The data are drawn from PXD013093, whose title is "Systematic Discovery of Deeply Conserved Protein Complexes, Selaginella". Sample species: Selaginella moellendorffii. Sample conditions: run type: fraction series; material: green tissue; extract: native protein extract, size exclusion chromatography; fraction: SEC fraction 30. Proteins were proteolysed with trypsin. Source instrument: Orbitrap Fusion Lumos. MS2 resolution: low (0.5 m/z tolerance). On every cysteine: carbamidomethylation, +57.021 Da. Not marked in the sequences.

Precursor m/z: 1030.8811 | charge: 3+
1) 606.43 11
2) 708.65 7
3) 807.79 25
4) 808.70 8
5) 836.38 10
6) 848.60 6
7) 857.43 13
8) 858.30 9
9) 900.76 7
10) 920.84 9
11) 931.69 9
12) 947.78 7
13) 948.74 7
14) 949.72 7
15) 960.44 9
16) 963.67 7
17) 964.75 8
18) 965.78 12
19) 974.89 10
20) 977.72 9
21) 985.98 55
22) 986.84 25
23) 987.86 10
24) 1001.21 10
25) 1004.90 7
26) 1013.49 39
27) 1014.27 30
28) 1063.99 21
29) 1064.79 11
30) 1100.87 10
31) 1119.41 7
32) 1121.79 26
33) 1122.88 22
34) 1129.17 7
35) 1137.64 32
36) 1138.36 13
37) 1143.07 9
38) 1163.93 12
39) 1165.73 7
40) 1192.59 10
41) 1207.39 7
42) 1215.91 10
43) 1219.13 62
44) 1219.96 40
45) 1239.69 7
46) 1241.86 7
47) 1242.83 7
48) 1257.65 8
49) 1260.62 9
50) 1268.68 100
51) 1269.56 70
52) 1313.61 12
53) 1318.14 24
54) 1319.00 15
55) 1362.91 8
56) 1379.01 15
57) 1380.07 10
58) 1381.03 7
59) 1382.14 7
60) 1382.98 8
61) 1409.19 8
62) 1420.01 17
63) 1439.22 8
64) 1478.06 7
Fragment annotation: 1219.13 -> y20^2; 985.98 -> y17^2; 1121.79 -> b9; 807.79 -> y6 or b14^2; 1318.14 -> y22^2; 1122.88 -> b9+i; 1063.99 -> y18^2; 1379.01 -> y11; 857.43 -> b15^2; 1163.93 -> y9; 965.78 -> b8; 1313.61 -> b23^2; 1192.59 -> b21^2; 1380.07 -> y11+i; 920.84 -> y7; 1143.07 -> b20^2; 964.75 -> b17^2; 1439.22 -> y24^2; 900.76 -> b16^2; 948.74 -> b8-NH3; 1478.06 -> y12; 947.78 -> b8-H2O; 708.65 -> y5
Proposed peptide: TLNQVVYFRPPANIVSQNEIVELW[Trp->Kynurenin]EK
How sure: 0.80
Precursor neutral mass: 3089.621 Da